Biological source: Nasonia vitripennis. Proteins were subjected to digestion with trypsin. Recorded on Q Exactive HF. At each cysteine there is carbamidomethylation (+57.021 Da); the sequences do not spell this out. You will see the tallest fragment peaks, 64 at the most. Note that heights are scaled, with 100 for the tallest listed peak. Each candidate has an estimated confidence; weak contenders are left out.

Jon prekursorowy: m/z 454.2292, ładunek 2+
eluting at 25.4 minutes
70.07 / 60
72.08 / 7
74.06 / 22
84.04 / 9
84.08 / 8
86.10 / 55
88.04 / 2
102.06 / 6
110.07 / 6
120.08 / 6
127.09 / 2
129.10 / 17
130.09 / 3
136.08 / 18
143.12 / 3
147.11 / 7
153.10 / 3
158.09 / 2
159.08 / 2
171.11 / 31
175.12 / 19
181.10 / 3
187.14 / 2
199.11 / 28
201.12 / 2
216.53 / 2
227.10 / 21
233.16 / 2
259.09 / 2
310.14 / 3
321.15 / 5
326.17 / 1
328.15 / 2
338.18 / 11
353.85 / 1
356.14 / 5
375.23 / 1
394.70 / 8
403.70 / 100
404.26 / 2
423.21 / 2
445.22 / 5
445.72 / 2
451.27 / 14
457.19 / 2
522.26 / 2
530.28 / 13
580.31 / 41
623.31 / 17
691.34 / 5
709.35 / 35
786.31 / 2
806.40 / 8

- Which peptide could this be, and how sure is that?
  TPEEIYR
How sure: almost certain, 99%

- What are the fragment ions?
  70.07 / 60 P immonium
72.08 / 7 none
74.06 / 22 a1
84.04 / 9 E-18 immonium
84.08 / 8 none
86.10 / 55 L/I immonium
88.04 / 2 none
102.06 / 6 E immonium
110.07 / 6 none
120.08 / 6 none
127.09 / 2 none
129.10 / 17 none
130.09 / 3 none
136.08 / 18 Y immonium
143.12 / 3 none
147.11 / 7 none
153.10 / 3 none
158.09 / 2 y1-17
159.08 / 2 none
171.11 / 31 a2
175.12 / 19 y1
181.10 / 3 b2-18
187.14 / 2 none
199.11 / 28 b2
201.12 / 2 none
216.53 / 2 none
227.10 / 21 internal PE
233.16 / 2 none
259.09 / 2 internal EE
310.14 / 3 b3-18
321.15 / 5 y2-17
326.17 / 1 none
328.15 / 2 b3
338.18 / 11 y2
353.85 / 1 none
356.14 / 5 internal PEE
375.23 / 1 none
394.70 / 8 y6-18^2
403.70 / 100 y6^2
404.26 / 2 none
423.21 / 2 none
445.22 / 5 parent-18^2
445.72 / 2 parent-17^2
451.27 / 14 y3
457.19 / 2 b4
522.26 / 2 none
530.28 / 13 none
580.31 / 41 y4
623.31 / 17 none
691.34 / 5 y5-18
709.35 / 35 y5
786.31 / 2 none
806.40 / 8 y6

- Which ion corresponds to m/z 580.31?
  m/z 580.31: y4, the last 4 residues (EIYR), charge 1+.

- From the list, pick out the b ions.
  b2, b3 and b4.

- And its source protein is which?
  26S proteasome non-ATPase regulatory subunit 2 (A0A7M7G7S1), residues 316 to 322 (shared; other genes: 3).